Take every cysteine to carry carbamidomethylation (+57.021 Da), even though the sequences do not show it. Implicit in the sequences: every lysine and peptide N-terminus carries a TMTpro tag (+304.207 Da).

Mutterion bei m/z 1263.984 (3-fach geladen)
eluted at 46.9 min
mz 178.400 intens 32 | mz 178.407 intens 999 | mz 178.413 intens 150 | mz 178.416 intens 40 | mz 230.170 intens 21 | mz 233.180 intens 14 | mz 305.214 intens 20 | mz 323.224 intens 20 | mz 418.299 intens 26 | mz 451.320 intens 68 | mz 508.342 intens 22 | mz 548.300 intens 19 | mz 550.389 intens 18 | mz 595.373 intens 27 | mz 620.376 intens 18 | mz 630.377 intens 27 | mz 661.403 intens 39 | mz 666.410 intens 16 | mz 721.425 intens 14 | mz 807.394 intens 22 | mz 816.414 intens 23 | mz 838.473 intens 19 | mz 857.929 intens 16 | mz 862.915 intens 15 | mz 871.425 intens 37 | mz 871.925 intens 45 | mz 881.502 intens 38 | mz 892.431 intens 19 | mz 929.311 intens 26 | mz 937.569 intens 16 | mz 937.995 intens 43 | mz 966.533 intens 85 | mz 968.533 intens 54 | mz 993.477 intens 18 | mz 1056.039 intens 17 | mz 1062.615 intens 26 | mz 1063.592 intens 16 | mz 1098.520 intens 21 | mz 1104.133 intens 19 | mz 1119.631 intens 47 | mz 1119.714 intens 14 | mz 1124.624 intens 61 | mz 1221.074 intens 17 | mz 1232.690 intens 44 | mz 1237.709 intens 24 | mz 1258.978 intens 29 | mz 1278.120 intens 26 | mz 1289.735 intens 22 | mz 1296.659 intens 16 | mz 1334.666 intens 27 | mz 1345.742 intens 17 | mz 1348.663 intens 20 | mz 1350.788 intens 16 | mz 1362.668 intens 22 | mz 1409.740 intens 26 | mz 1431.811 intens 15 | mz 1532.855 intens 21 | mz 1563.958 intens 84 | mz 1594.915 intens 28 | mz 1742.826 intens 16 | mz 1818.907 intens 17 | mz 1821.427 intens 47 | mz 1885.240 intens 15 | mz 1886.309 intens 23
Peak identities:
* 305.214 = cleaved tag
* 451.320 = y1
* 508.342 = y2
* 548.300 = b3
* 595.373 = y3
* 666.410 = y4
* 807.394 = b12^2+
* 862.915 = b13-17^2+
* 871.425 = b13^2+
* 871.925 = b13^2+ M+1
* 881.502 = y7
* 892.431 = b6
* 968.533 = y8
* 993.477 = b7
* 1098.520 = b18^2+
* 1124.624 = y10
* 1237.709 = y11
* 1348.663 = b10
* 1350.788 = y12
* 1594.915 = y14
Peptide: AGDSEQTLQNHQQPNGGEPFLIGVSGGTASGK (high)
Elemental formula: C149[13C]14H259N43[15N]4O56
Theoretical neutral mass: 3788.9215 Da
Measured neutral mass: 3788.930 Da
Residues whose order the peaks leave open: A1-D3, S4-Q6, L8-N10, H11-Q12, P14-E18, P19-F20, G23-V24, G26-T28

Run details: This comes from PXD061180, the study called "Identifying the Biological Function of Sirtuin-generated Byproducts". The sample material stems from Homo sapiens. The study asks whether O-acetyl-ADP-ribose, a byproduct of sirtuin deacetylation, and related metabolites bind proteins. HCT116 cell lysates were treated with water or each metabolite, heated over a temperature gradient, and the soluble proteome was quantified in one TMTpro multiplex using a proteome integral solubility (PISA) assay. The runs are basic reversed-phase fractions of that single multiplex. Recorded for this sample: strain: HCT116; material: cell lysate; extract: soluble fraction after 48-58 °C heat gradient; multiplexed treatments: water control, O-acetyl-ADP-ribose, ADP-ribose, nicotinamide, NAD, AMP (1 mM each). The sample was digested using trypsin. Setup: Orbitrap Fusion Lumos, HCD.